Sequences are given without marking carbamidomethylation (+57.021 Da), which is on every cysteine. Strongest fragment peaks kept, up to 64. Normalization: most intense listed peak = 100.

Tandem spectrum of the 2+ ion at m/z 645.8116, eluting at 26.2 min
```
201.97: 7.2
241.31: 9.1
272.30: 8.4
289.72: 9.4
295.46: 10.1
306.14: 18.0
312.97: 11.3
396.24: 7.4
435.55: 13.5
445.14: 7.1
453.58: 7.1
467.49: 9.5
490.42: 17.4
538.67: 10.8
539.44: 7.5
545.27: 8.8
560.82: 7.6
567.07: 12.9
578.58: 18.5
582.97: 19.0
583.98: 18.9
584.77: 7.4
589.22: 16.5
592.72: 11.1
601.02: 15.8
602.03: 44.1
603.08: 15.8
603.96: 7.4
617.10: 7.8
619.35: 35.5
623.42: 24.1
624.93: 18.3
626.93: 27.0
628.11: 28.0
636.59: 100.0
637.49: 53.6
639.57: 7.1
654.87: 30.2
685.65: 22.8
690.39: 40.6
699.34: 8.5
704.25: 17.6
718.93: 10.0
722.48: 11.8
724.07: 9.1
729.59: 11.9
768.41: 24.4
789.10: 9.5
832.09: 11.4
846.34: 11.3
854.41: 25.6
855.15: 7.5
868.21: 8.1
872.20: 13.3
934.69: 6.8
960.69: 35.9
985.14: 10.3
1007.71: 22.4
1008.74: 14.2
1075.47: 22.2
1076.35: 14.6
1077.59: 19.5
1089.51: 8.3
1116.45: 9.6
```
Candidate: NSENGVAEAIMR
Assignment confidence: very high
PTMs: none | Calculated mass: 1289.6034 Da | Mass error: +4.1 ppm | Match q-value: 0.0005
Annotation: 201.97 = b2, 306.14 = y2, 445.14 = b4, 490.42 = y4, 545.27 = y10(2+), 619.35 = y5, 636.59 = prec-18(2+), 690.39 = y6, 846.34 = y8, 854.41 = b9-18, 872.20 = b9, 960.69 = y9, 1089.51 = y10, 1116.45 = b11

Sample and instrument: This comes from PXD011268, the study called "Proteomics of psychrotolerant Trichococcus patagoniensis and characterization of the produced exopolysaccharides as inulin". Sample organism: Trichococcus patagoniensis. Sample details: strain: DSM 18806T; material: cells; treatment: growth at 30 °C; extract: French press lysate, in-gel tryptic digest; fraction: gel slice c. Enzyme used for proteolysis: trypsin. The instrument in this experiment was LTQ Orbitrap; ions were fragmented by CID. Fragment m/z values are accurate only to about 0.5.